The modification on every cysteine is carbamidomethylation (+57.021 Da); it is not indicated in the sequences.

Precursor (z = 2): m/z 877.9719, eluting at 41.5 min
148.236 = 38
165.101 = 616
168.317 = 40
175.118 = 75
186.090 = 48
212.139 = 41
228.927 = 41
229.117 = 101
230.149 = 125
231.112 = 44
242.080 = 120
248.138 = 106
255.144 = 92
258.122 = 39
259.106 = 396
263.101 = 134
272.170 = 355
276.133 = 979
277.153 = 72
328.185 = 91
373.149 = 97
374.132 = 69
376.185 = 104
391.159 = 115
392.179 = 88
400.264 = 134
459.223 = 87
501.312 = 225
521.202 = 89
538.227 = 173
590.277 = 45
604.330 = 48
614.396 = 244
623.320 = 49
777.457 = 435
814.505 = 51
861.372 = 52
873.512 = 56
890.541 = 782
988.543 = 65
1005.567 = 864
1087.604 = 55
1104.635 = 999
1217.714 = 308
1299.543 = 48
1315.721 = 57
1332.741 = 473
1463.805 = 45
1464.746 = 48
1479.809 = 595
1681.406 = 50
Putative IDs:
- FQFDIVDLYITKPR, 0.99
PTMs: none; Formula: C84H127N19O22; Monoisotopic mass: 1753.9403 Da; Bonds covered: 12 of 13; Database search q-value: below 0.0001; From protein: Hypothetical lipoprotein (Fjoh_1342, A5FK97); Residues: 442-455; Organism: Flavobacterium johnsoniae; Measured neutral mass: 1753.929 Da; Stretches of unproven order: F1-Q2
Marked peaks:
148.236 = 38 ?
165.101 = 616 ?
168.317 = 40 ?
175.118 = 75 y1
186.090 = 48 ?
212.139 = 41 TK-H2O internal
228.927 = 41 ?
229.117 = 101 DI internal
230.149 = 125 TK internal
231.112 = 44 ?
242.080 = 120 ?
248.138 = 106 a2
255.144 = 92 y2-NH3
258.122 = 39 b2-H2O
259.106 = 396 b2-NH3
263.101 = 134 FD internal
272.170 = 355 y2
276.133 = 979 b2
277.153 = 72 LY internal
328.185 = 91 DIV internal
373.149 = 97 ?
374.132 = 69 ?
376.185 = 104 FDI internal
391.159 = 115 QFD internal
392.179 = 88 DLY internal
400.264 = 134 y3
459.223 = 87 ?
501.312 = 225 y4
521.202 = 89 b4-NH3
538.227 = 173 b4
590.277 = 45 ?
604.330 = 48 ?
614.396 = 244 y5
623.320 = 49 ?
777.457 = 435 y6
814.505 = 51 ?
861.372 = 52 ?
873.512 = 56 y7-NH3
890.541 = 782 y7
988.543 = 65 y8-NH3
1005.567 = 864 y8
1087.604 = 55 y9-NH3
1104.635 = 999 y9
1217.714 = 308 y10
1299.543 = 48 ?
1315.721 = 57 y11-NH3
1332.741 = 473 y11
1463.805 = 45 ?
1464.746 = 48 ?
1479.809 = 595 y12
1681.406 = 50 ?

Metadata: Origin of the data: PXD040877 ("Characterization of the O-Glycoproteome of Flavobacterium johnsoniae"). The origin of the sample is Flavobacterium johnsoniae UW101. The sample: strain: UW101; material: soluble fraction; extract: SDS-PAGE gel bands, trypsin digest. Proteins were proteolysed with trypsin. Mass spectrometer used: Orbitrap Fusion Lumos.